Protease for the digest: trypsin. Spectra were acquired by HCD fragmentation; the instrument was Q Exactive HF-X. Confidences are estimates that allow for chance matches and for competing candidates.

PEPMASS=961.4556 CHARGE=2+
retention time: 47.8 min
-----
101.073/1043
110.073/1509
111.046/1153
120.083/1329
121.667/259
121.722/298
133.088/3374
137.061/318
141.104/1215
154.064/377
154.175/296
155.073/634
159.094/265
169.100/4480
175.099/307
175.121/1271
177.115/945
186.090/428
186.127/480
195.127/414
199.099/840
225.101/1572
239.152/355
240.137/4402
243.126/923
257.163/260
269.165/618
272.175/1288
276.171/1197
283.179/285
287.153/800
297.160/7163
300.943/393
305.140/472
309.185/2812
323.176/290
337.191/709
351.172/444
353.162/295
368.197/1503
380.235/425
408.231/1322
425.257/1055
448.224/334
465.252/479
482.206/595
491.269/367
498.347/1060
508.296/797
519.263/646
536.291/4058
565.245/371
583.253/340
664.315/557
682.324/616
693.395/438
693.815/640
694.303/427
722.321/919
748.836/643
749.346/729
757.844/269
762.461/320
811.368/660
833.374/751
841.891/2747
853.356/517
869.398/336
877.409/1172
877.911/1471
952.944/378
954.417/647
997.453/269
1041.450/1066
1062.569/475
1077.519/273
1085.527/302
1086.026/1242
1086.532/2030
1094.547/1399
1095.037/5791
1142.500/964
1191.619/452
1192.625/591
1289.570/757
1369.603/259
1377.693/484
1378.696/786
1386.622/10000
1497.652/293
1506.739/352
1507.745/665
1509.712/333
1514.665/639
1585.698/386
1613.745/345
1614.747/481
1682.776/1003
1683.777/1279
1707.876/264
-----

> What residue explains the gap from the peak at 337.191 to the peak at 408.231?
Difference 71.040, in line with alanine (A) (residue mass 71.037).

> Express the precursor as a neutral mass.
Multiplying (m/z − 1.00728) by 2 gives a neutral mass of 1920.897 Da.

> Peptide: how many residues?
Length: 18 residues.

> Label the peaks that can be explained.
175.121 → y1
276.171 → y2
722.321 → y6
954.417 → y8
1041.450 → y9
1142.500 → y10
1289.570 → y11
1386.622 → y12
693.815 → y12^2+
757.844 → y13^2+
1682.776 → y15
841.891 → y15^2+
877.409 → y16^2+
169.100 → b2
240.137 → b3
337.191 → b4
408.231 → b5
536.291 → b6
1497.652 → y13-NH3
748.836 → y13-H2O^2+
833.374 → y15-NH3^2+
519.263 → b6-NH3
141.104 → a2
380.235 → a5
508.296 → a6
952.944 → parent-NH3^2+
297.160 → internal PAQ
368.197 → internal APAQ
101.073 → immonium Q
120.083 → immonium F
877.911 → y16^2+ isotope
1683.777 → y15 isotope

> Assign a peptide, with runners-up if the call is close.
PAAPAQPFTSTMGEMETR, probability 0.99

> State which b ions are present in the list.
b2, b3, b4, b5 and b6.

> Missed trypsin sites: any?
The peptide contains none.